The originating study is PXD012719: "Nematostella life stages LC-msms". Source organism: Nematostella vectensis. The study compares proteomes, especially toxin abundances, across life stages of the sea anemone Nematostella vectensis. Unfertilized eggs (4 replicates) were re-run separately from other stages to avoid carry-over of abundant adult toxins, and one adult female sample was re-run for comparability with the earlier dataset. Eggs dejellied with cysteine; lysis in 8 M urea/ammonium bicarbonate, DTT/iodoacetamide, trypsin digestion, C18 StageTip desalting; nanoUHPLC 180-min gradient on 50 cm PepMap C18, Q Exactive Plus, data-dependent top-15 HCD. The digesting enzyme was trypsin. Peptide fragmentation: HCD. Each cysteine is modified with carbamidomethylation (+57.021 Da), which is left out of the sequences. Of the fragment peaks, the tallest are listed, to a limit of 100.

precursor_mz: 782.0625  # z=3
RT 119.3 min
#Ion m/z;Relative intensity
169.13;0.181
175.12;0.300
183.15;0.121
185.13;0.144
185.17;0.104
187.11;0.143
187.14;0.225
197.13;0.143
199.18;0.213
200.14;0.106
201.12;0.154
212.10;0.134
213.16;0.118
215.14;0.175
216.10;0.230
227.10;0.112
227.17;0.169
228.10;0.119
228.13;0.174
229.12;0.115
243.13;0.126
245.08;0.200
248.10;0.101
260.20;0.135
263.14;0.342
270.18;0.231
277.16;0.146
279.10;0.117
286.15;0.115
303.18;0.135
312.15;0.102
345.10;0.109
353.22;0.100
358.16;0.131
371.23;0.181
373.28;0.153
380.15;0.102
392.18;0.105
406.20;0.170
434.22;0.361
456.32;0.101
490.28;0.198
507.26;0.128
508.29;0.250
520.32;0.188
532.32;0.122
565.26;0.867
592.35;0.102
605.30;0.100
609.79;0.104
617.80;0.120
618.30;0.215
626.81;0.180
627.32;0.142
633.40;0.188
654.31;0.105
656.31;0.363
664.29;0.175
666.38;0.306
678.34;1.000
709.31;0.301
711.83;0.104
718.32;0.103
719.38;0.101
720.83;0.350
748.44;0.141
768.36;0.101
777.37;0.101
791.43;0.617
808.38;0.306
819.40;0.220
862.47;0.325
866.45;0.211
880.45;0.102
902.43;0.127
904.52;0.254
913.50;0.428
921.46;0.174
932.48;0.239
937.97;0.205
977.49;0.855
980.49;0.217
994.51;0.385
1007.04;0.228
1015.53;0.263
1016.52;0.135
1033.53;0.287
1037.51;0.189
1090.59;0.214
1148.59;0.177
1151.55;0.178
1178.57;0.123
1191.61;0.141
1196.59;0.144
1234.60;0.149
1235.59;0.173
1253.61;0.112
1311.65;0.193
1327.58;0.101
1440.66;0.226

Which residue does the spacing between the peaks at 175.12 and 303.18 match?
A difference of 128.06 is observed; it matches glutamine (Q), residue mass 128.06.

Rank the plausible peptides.
IPIHNEDLTYDELLLMMQR (confidence 99%)

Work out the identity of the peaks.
[(678.34, "y5"), (565.26, "y4"), (791.43, "y6"), (656.31, "b11²⁺"), (434.22, "y3"), (720.83, "b12²⁺"), (175.12, "y1"), (1033.53, "b9"), (1015.53, "b9-H2O"), (904.52, "y7"), (932.48, "b8"), (1440.66, "b12"), (819.40, "b7"), (1311.65, "y10"), (1148.59, "y9"), (1196.59, "b10"), (303.18, "y2"), (358.16, "internal EDL"), (1178.57, "b10-H2O"), (183.15, "a2"), (286.15, "y2-NH3"), (711.83, "b12-H2O²⁺"), (380.15, "internal TYD"), (777.37, "b13²⁺")]

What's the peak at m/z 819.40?
m/z 819.40 corresponds to b7, i.e. the first 7 residues (IPIHNED), charge 1+.

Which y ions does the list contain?
y1, y2, y3, y4, y5, y6, y7, y9 and y10.

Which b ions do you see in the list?
b7, b8, b9, b10, b11, b12 and b13.

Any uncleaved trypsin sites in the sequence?
The peptide contains none.